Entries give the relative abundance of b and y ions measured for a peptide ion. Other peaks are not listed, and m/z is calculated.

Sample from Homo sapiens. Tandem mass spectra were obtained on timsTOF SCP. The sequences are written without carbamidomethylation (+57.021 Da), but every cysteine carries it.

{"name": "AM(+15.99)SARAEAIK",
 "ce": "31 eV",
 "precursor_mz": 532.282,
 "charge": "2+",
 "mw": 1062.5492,
 "mz": [219.080, 260.197, 331.234, 460.277, 531.314, 533.250, 604.287, 687.415, 733.330, 758.452, 804.367, 845.484, 917.451, 992.519],
 "intensity": [64, 33, 32, 40, 54, 28, 29, 49, 100, 32, 83, 59, 40, 30],
 "ann": ["b2", "y2", "y3", "y4", "y5", "b5", "b6", "y6", "b7", "y7", "b8", "y8", "b9", "y9"]}

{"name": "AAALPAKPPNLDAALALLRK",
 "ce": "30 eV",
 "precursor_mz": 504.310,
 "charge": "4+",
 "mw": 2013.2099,
 "mz": [303.214, 416.298, 600.419, 696.422, 713.503, 760.470, 970.604],
 "intensity": [96, 66, 50, 100, 46, 79, 36],
 "ann": ["y2", "y3", "y5", "y13++", "y6", "y14++", "y9"]}

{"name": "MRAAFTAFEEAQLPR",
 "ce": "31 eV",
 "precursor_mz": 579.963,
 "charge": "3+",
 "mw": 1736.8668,
 "mz": [272.172, 375.192, 385.256, 513.314, 577.292, 584.352, 678.339, 713.394, 749.376, 782.385, 842.437, 896.445, 1225.567],
 "intensity": [47, 57, 30, 50, 30, 57, 38, 56, 100, 6, 67, 44, 24],
 "ann": ["y2", "b7++", "y3", "y4", "b5", "y5", "b6", "y6", "b7", "b14++", "y7", "b8", "b11"]}

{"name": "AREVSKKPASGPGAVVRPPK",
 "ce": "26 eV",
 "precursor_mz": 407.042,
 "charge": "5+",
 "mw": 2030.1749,
 "mz": [341.218, 348.232, 357.188, 412.261, 456.257, 460.787, 484.288, 497.319, 532.814, 543.289, 596.388, 671.383, 695.456, 766.493, 799.478, 823.515, 920.568],
 "intensity": [61, 79, 69, 67, 6, 80, 100, 56, 39, 31, 92, 46, 68, 49, 33, 43, 32],
 "ann": ["y3", "y6++", "b3", "y8++", "b4", "y9++", "b9++", "y4", "y11++", "b5", "y5", "b6", "y6", "y7", "b7", "y8", "y9"]}

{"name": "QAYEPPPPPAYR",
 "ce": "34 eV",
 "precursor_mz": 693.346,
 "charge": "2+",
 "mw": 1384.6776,
 "mz": [175.119, 338.182, 363.166, 492.209, 589.262, 603.325, 686.314, 700.378, 797.430, 880.420, 894.483, 1023.526, 1186.589],
 "intensity": [7, 34, 65, 68, 52, 60, 35, 60, 57, 7, 81, 47, 100],
 "ann": ["y1", "y2", "b3", "b4", "b5", "y5", "b6", "y6", "y7", "b8", "y8", "y9", "y10"]}

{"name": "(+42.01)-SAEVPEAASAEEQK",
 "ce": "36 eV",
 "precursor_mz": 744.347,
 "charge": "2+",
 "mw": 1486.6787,
 "mz": [330.130, 404.214, 429.198, 526.251, 533.257, 604.294, 655.293, 691.326, 726.330, 762.363, 797.368, 833.400, 962.443, 1059.495, 1158.564],
 "intensity": [100, 25, 26, 21, 15, 9, 21, 35, 14, 13, 16, 4, 17, 30, 12],
 "ann": ["b3", "y3", "b4", "b5", "y4", "y5", "b6", "y6", "b7", "y7", "b8", "y8", "y9", "y10", "y11"]}

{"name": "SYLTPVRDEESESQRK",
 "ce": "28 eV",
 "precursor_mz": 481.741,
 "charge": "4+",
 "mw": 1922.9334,
 "mz": [251.103, 364.187, 367.693, 431.272, 465.234, 518.305, 554.249, 647.347, 681.834, 730.360, 734.379, 780.884, 837.426, 863.422, 1107.491],
 "intensity": [71, 45, 53, 30, 47, 88, 30, 79, 100, 99, 37, 39, 41, 42, 25],
 "ann": ["b2", "b3", "y6++", "y3", "b4", "y4", "y9++", "y5", "y11++", "y12++", "y6", "y13++", "y14++", "y7", "y9"]}

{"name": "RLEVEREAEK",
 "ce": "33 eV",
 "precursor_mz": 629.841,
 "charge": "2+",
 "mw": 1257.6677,
 "mz": [347.193, 399.235, 632.336, 860.447, 1102.574],
 "intensity": [65, 93, 58, 100, 42],
 "ann": ["y3", "b3", "y5", "y7", "y9"]}

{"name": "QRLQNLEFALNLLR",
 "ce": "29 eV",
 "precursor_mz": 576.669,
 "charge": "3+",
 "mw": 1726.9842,
 "mz": [441.743, 515.330, 526.310, 628.414, 640.353, 753.437, 846.520, 882.479, 975.562],
 "intensity": [100, 98, 45, 45, 48, 40, 75, 49, 59],
 "ann": ["b7++", "y4", "b4", "y5", "b5", "b6", "y7", "b7", "y8"]}

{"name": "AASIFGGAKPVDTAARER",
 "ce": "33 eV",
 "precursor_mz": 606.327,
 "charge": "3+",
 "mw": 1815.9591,
 "mz": [230.114, 343.198, 352.196, 409.709, 490.266, 507.770, 547.287, 571.817, 602.337, 607.336, 608.322, 635.847, 664.357, 675.346, 703.385, 737.892, 794.434, 818.411, 837.950, 873.468, 917.480, 1014.533, 1114.589],
 "intensity": [19, 27, 30, 2, 12, 57, 13, 34, 19, 24, 8, 73, 74, 12, 24, 100, 51, 17, 25, 23, 18, 10, 14],
 "ann": ["b3", "b4", "y6++", "y7++", "b5", "y9++", "b6", "y10++", "y5", "y11++", "b13++", "y12++", "y13++", "b8", "y6", "y14++", "y15++", "y7", "y16++", "y17++", "y8", "y9", "b12"]}

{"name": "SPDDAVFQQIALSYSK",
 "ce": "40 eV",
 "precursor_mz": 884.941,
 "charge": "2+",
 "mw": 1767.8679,
 "mz": [234.145, 300.119, 397.208, 415.146, 484.240, 486.183, 585.251, 597.324, 668.361, 732.320, 781.445, 860.378, 909.504, 988.437, 1037.563, 1101.521, 1172.558, 1184.631, 1283.699, 1285.642, 1372.674],
 "intensity": [24, 29, 39, 97, 68, 43, 100, 41, 44, 26, 23, 25, 28, 35, 28, 14, 38, 21, 11, 12, 16],
 "ann": ["y2", "b3", "y3", "b4", "y4", "b5", "b6", "y5", "y6", "b7", "y7", "b8", "y8", "b9", "y9", "b10", "b11", "y10", "y11", "b12", "b13"]}

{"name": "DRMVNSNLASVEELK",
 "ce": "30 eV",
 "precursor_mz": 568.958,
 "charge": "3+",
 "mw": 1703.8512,
 "mz": [260.197, 272.135, 309.179, 352.163, 389.239, 403.176, 409.185, 444.755, 465.727, 501.245, 502.244, 518.282, 545.293, 602.314, 616.287, 617.350, 703.319, 704.383, 775.420, 779.880, 795.419, 817.362, 888.504, 930.446, 1001.483, 1002.547, 1088.515],
 "intensity": [15, 21, 25, 25, 15, 14, 19, 33, 24, 19, 31, 43, 20, 7, 36, 25, 34, 100, 60, 9, 17, 57, 21, 29, 17, 11, 14],
 "ann": ["y2", "b2", "y5++", "b6++", "y3", "b3", "b7++", "y8++", "b8++", "b9++", "b4", "y4", "y10++", "y11++", "b5", "y5", "b6", "y6", "y7", "b14++", "y14++", "b7", "y8", "b8", "b9", "y9", "b10"]}

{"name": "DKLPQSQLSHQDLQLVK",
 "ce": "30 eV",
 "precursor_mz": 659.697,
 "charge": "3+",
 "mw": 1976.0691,
 "mz": [244.129, 357.213, 358.221, 487.324, 490.780, 499.269, 567.799, 600.408, 631.828, 689.341, 698.383, 715.435, 762.412, 809.913, 810.939, 843.493, 866.455, 867.481, 997.531, 1067.584],
 "intensity": [40, 47, 43, 34, 52, 56, 51, 29, 39, 38, 42, 37, 23, 33, 100, 35, 60, 41, 34, 28],
 "ann": ["b2", "b3", "y6++", "y4", "y8++", "b9++", "b10++", "y5", "b11++", "b12++", "y12++", "y6", "y13++", "b14++", "y14++", "y7", "b15++", "y15++", "b9", "y9"]}